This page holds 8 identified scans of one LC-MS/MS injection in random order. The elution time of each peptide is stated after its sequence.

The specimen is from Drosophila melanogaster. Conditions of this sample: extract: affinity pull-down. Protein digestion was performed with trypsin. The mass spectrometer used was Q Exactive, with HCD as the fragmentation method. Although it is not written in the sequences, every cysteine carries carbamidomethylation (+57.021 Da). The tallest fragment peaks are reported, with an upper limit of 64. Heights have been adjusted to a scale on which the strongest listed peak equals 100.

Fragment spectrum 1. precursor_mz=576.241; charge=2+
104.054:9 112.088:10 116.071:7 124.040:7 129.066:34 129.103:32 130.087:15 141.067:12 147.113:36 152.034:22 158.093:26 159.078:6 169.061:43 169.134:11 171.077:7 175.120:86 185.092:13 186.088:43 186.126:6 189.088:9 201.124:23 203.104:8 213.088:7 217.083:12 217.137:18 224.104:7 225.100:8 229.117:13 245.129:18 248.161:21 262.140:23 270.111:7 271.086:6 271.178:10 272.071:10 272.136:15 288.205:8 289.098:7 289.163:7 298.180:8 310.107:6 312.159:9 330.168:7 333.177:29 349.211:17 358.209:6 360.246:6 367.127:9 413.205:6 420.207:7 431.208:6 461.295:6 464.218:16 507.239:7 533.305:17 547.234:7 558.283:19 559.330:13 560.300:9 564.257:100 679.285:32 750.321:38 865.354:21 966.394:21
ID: GQTDADGSMNR, 99%
Annotation: 175.120: y(1)+; 289.163: y(2)+; 420.207: y(3)+; 507.239: y(4)+; 564.257: y(5)+; 679.285: y(6)+; 750.321: y(7)+; 865.354: y(8)+; 966.394: y(9)+; 186.088: b(2)+; 272.136: y(2)-NH3+; 547.234: y(5)-NH3+; 169.061: b(2)-NH3+; 270.111: b(3)-NH3+; 158.093: a(2)+; 189.088: int(TD-CO); 217.083: int(TD); 104.054: imm(M); 112.088: imm(R-NH3)
Retention time: 10.7 min

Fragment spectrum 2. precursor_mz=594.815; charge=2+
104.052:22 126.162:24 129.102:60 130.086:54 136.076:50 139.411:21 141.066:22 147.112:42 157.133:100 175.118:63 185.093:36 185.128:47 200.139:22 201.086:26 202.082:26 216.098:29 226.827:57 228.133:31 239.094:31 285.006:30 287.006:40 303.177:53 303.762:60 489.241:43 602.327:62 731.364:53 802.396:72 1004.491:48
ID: ALTTAELGEQR, 99%
Annotation: 175.118: y(1)+; 303.177: y(2)+; 489.241: y(4)+; 602.327: y(5)+; 731.364: y(6)+; 802.396: y(7)+; 1004.491: y(9)+; 185.128: b(2)+; 157.133: a(2)+; 201.086: int(AE)
Retention time: 31.8 min

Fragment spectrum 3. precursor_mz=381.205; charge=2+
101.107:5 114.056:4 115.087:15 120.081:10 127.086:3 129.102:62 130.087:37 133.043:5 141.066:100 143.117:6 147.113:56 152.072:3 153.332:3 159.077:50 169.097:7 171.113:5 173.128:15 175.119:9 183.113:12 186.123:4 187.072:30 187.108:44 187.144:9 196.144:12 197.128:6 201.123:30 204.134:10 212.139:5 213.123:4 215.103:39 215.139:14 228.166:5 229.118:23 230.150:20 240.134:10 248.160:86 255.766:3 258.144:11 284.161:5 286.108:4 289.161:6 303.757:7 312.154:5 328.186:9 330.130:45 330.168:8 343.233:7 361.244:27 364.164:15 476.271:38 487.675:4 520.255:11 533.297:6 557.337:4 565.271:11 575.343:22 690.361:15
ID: ADVDLTK, 99%
Annotation: 147.113: y(1)+; 248.160: y(2)+; 361.244: y(3)+; 476.271: y(4)+; 575.343: y(5)+; 690.361: y(6)+; 187.072: b(2)+; 129.102: y(1)-H2O+; 130.087: y(1)-NH3+; 230.150: y(2)-H2O+; 343.233: y(3)-H2O+; 557.337: y(5)-H2O+; 159.077: a(2)+; 258.144: a(3)+; 312.154: int(DLT-H2O); 328.186: int(VDL); 330.130: int(DVD); 330.168: int(DLT); 101.107: imm(K)
Retention time: 20.5 min

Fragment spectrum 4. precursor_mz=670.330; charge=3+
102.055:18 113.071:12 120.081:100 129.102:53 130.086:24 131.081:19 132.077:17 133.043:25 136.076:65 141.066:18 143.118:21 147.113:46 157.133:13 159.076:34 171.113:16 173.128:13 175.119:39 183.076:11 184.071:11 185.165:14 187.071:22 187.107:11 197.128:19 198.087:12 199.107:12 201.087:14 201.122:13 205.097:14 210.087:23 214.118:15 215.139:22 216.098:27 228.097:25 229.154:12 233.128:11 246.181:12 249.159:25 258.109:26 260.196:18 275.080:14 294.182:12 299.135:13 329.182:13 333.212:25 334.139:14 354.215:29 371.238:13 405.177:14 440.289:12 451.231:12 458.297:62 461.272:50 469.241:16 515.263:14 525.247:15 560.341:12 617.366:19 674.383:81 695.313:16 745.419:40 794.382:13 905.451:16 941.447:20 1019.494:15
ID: GTSAGLFGEAVNCAGGVGASVK, 99%
Annotation: 147.113: y(1)+; 246.181: y(2)+; 333.212: y(3)+; 461.272: y(5)+; 560.341: y(6)+; 617.366: y(7)+; 674.383: y(8)+; 745.419: y(9)+; 905.451: y(10)+; 1019.494: y(11)+; 159.076: b(2)+; 129.102: y(1)-H2O+; 130.086: y(1)-NH3+; 229.154: y(2)-NH3+; 329.182: y(8)-NH3++; 141.066: b(2)-H2O+; 228.097: b(3)-H2O+; 299.135: b(4)-H2O+; 469.241: b(6)-H2O+; 131.081: a(2)+; 143.118: int(GL-CO); 171.113: int(GL); 183.076: int(EA-H2O); 187.071: int(GE); 187.107: int(SV); 198.087: int(SAG-H2O); 201.087: int(EA); 205.097: int(FG); 214.118: int(VN); 216.098: int(SAG); 258.109: int(GEA); 275.080: int(NC); 334.139: int(FGE); 405.177: int(FGEA); 102.055: imm(E); 120.081: imm(F); 133.043: imm(C(cam))
Retention time: 54.6 min

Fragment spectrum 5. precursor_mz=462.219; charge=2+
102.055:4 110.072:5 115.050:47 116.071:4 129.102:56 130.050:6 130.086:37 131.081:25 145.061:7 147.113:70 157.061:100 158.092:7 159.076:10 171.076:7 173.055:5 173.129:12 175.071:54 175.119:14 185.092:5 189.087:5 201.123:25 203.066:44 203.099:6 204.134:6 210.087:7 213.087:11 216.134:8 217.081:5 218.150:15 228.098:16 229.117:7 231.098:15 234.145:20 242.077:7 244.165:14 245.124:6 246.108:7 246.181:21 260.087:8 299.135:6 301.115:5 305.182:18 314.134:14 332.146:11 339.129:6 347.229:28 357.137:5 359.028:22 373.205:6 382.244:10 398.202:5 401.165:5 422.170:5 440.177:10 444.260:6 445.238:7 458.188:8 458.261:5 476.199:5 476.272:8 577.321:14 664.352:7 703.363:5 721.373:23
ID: SDGSTETVK, 99%
Annotation: 147.113: y(1)+; 246.181: y(2)+; 347.229: y(3)+; 476.272: y(4)+; 577.321: y(5)+; 664.352: y(6)+; 721.373: y(7)+; 203.066: b(2)+; 260.087: b(3)+; 129.102: y(1)-H2O+; 130.086: y(1)-NH3+; 458.261: y(4)-H2O+; 703.363: y(7)-H2O+; 242.077: b(3)-H2O+; 175.071: a(2)+; 228.098: int(GST-H2O); 246.108: int(GST); 314.134: int(TET-H2O); 332.146: int(TET); 102.055: imm(E)
Retention time: 9.4 min

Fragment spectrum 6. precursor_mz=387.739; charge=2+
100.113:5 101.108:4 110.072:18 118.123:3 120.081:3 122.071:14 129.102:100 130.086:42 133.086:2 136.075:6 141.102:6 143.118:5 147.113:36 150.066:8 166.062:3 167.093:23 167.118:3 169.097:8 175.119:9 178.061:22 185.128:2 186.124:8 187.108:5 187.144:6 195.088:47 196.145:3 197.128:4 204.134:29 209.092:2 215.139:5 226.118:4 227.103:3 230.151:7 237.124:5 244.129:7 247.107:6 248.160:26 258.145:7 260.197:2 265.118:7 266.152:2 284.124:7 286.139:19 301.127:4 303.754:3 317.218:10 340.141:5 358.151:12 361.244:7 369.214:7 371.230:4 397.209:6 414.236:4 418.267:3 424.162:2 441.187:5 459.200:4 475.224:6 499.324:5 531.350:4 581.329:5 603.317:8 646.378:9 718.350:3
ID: KDGIITK, 99%
Annotation: 147.113: y(1)+; 248.160: y(2)+; 361.244: y(3)+; 531.350: y(5)+; 646.378: y(6)+; 244.129: b(2)+; 414.236: b(4)+; 129.102: y(1)-H2O+; 130.086: y(1)-NH3+; 230.151: y(2)-H2O+; 226.118: b(2)-H2O+; 227.103: b(2)-NH3+; 284.124: b(3)-NH3+; 397.209: b(4)-NH3+; 101.108: a(1)+; 286.139: int(DGI)
Likely co-fragmented peptide: GHYTIGK, charge 2, m/z 388.21; its peaks: 195.088: b(2)+; 204.134: y(2)+; 317.218: y(3)+; 358.151: b(3)+; 418.267: y(4)+; 459.200: b(4)+; 581.329: y(5)+
Retention time: 56.7 min

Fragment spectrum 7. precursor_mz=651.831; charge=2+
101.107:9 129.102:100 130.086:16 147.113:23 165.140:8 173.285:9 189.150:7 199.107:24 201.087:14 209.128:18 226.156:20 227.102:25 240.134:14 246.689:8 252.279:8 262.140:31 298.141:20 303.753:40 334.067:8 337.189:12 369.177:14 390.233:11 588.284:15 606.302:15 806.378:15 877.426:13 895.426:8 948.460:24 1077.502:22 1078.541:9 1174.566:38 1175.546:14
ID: KPEAAAESEKDK, 99%
Annotation: 147.113: y(1)+; 262.140: y(2)+; 390.233: y(3)+; 606.302: y(5)+; 806.378: y(7)+; 877.426: y(8)+; 948.460: y(9)+; 1077.502: y(10)+; 1174.566: y(11)+; 226.156: b(2)+; 129.102: y(1)-H2O+; 130.086: y(1)-NH3+; 209.128: b(2)-NH3+; 337.189: b(3)-H2O+; 895.426: b(9)-H2O+; 101.107: a(1)+; 199.107: int(PE-CO); 201.087: int(EA); 227.102: int(PE); 298.141: int(PEA); 369.177: int(PEAA)
Retention time: 8.5 min

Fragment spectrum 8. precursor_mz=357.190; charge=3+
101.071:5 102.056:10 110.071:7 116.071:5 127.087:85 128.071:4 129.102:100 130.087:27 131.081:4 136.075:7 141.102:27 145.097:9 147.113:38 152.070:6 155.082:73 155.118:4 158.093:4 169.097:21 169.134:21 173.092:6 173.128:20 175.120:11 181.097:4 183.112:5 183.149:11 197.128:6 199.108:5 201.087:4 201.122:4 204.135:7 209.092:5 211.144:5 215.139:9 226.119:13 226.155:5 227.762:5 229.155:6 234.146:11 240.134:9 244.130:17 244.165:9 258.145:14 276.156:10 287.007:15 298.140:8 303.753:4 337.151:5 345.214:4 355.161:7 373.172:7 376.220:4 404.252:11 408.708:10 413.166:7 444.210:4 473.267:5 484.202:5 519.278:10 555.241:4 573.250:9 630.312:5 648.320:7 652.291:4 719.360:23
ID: GPVPAEDKEK, 99%
Annotation: 147.113: y(1)+; 276.156: y(2)+; 404.252: y(3)+; 519.278: y(4)+; 648.320: y(5)+; 719.360: y(6)+; 408.708: y(7)++; 155.082: b(2)+; 129.102: y(1)-H2O+; 130.087: y(1)-NH3+; 258.145: y(2)-H2O+; 630.312: y(5)-H2O+; 127.087: a(2)+; 226.155: a(3)+; 298.140: int(PAE); 355.161: int(EDK-H2O); 373.172: int(EDK); 413.166: int(PAED); 444.210: int(AEDK); 102.056: imm(E)
Retention time: 11.7 min